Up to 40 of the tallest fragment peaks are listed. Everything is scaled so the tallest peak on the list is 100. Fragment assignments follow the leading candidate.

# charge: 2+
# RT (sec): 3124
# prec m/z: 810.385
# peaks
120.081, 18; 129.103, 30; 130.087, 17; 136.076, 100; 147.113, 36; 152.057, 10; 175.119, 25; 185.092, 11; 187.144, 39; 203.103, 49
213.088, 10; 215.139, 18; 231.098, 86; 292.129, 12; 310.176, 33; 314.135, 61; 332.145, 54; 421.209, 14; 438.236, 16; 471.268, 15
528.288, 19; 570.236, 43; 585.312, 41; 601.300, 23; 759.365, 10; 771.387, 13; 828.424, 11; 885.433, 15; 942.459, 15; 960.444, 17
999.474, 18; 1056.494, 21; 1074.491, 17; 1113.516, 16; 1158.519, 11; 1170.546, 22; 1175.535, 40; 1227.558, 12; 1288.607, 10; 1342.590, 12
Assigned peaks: y1 147.113; y2 310.176; y3 438.236; y4 601.300; y6 759.365; y8 960.444; y9 1074.491; y10 1175.535; b2 231.098; b3 332.145; y1-H2O 129.103; y1-NH3 130.087; y3-NH3 421.209; b2-H2O 213.088; b3-H2O 314.135; a2 203.103; internal-TI-CO 187.144; internal-TI 215.139; internal-YQ 292.129; Imm-Y 136.076
Proposed peptide: TETITNSNSAYQYK (confidence 99%)
Modified residues: none
Theoretical neutral mass: 1618.7475 Da
Explained intensity: 66%
Source protein: Na(+)/H(+) exchange regulatory cofactor-like protein nrfl-1 (nrfl-1, G5EDM4)
Position in protein: 297-310
Species: Caenorhabditis elegans

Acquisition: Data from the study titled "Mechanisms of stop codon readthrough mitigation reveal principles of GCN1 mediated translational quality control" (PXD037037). Species in the dataset: Caenorhabditis elegans and Homo sapiens. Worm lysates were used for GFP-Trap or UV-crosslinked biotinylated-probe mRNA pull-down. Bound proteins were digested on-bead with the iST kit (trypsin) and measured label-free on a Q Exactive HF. The enzyme used for digestion was trypsin. Spectra from Q Exactive HF, fragmentation method HCD.